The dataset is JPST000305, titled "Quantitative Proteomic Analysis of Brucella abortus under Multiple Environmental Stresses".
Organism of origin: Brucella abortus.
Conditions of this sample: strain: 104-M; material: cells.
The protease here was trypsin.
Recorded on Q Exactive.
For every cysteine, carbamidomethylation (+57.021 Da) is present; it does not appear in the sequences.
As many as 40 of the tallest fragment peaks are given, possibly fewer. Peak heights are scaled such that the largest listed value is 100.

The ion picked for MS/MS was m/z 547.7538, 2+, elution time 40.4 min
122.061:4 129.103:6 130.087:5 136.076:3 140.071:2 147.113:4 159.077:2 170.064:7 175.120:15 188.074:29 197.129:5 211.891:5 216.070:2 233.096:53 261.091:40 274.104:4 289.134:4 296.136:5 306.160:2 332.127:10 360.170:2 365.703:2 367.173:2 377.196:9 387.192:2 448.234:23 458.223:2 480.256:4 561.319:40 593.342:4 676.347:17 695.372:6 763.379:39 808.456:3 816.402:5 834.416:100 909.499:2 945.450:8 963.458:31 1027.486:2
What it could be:
- MEASDLAAMR	99%
Mass error: +3.1 ppm; Matched intensity: 79%; Cleavages seen: 9 of 9; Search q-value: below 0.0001; Species: Brucella abortus
Fragment annotation: 834.416 -> y8+; 233.096 -> a2+; 561.319 -> y5+; 261.091 -> b2+; 763.379 -> y7+; 963.458 -> y9+; 448.234 -> y4+; 676.347 -> y6+; 175.120 -> y1+; 332.127 -> b3+; 377.196 -> y3+; 945.450 -> y9-H2O+; 816.402 -> y8-H2O+; 289.134 -> y2-NH3+; 274.104 -> int(ASD); 306.160 -> y2+; 360.170 -> y3-NH3+
Probably mixed in: TGHAILHTLYGQSLK, 3+, precursor 546.97. Ions: 147.113 -> y1+; 159.077 -> b2+; 296.136 -> b3+; 367.173 -> b4+; 480.256 -> b5+; 593.342 -> b6+; 695.372 -> y6+; 808.456 -> y7+